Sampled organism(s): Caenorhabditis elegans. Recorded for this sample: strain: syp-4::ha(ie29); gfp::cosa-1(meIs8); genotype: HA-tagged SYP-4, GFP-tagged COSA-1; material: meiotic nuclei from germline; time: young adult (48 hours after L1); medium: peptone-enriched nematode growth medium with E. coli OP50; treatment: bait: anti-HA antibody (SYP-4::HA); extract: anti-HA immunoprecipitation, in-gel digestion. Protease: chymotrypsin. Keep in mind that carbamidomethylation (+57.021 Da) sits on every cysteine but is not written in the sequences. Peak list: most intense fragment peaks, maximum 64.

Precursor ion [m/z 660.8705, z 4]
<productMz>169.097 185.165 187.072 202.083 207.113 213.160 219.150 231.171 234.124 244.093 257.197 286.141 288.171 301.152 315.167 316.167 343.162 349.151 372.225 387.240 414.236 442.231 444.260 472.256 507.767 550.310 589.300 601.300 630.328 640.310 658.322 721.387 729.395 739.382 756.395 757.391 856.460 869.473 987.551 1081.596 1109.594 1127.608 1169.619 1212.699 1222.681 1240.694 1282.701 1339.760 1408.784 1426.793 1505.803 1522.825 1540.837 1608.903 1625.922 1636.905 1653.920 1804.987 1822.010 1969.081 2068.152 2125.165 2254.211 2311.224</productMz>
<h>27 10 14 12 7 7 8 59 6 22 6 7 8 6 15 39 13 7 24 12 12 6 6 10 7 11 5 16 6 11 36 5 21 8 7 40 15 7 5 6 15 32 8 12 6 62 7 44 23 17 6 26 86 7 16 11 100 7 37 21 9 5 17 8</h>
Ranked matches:
- KKDPSKENSIIVSNIPAFVGEGVVL	almost certain, 99%
Mods: none
Elemental formula: C119H198N30O37
Monoisotopic mass: 2639.4534 Da
Precursor error: -0.2 ppm
Share of listed intensity explained: 76%
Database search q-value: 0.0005
Taxon: Caenorhabditis elegans
Neutral mass: 2639.453 Da
Ions assigned:
231.171	y2
987.551	y10
257.197	b2
372.225	b3
507.767	b9++
1127.608	b10
1240.694	b11
414.236	b11+++
1339.760	b12
1426.793	b13
1540.837	b14
1653.920	b15
1822.010	b17
1969.081	b18
2068.152	b19
2125.165	b20
2254.211	b21
2311.224	b22
213.160	y2-H2O
1109.594	b10-H2O
1222.681	b11-H2O
1408.784	b13-H2O
1522.825	b14-H2O
1636.905	b15-NH3
1804.987	b17-NH3
1212.699	a11
1625.922	a15
169.097	internal PA
187.072	internal GE
202.083	internal NS
244.093	internal EN
286.141	internal VGE
301.152	internal VSN
315.167	internal NSI
316.167	internal PAF
343.162	internal VGEG
442.231	internal PSKE
472.256	internal PAFVG
601.300	internal PAFVGE